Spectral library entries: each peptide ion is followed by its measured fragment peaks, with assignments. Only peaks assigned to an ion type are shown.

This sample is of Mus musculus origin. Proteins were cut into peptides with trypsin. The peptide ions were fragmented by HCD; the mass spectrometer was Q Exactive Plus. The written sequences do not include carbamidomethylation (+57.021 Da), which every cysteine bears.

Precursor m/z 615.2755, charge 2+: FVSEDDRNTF
102.055: 54 = imm E
120.081: 1000 = imm F
166.086: 43 = y1
169.097: 75 = VS-H2O internal
187.107: 25 = VS internal
189.086: 35 = SE-CO internal
217.081: 36 = SE internal
219.148: 903 = a2
247.143: 187 = b2
537.277: 93 = y4
652.303: 201 = y5
767.330: 135 = y6
896.374: 83 = y7
965.394: 45 = y8-H2O
983.403: 865 = y8
1082.466: 63 = y9
ID confidence: 0.99